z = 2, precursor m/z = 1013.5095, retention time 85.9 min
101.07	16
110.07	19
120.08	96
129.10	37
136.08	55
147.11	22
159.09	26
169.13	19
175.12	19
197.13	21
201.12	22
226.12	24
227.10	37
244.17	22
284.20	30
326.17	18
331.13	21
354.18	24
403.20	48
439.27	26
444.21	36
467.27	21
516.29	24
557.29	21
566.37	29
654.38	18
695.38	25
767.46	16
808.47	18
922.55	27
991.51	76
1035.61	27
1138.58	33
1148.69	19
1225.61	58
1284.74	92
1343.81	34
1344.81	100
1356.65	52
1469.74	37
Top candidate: LSGADILMSFPLQMAFER (0.90)
PTMs: none | Elemental formula: C91H144N22O26S2 | Monoisotopic mass: 2025.0064 Da | Mass error: -0.9 ppm | Matched intensity: 36% | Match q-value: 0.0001 | Species: Saccharomyces cerevisiae | Measured neutral mass: 2025.004 Da | Stretches of unproven order: L1-S2, G3-D5, P11-E17
Peak labels:
120.08,Imm-F
991.51,y8
1225.61,y10
1356.65,y11
1469.74,y12
444.21,b5
1138.58,y9
201.12,b2
331.13,int(SGAD)
557.29,b6
175.12,y1
101.07,Imm-Q

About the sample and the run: Derived from Saccharomyces cerevisiae. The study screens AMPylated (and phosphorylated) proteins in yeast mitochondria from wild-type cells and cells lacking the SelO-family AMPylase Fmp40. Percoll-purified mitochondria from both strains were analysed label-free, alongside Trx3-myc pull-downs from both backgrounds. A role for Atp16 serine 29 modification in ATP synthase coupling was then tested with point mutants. Conditions of this sample: material: mitochondria; method: Orbitrap Exploris 480, DDA positive mode. Enzyme used for proteolysis: trypsin.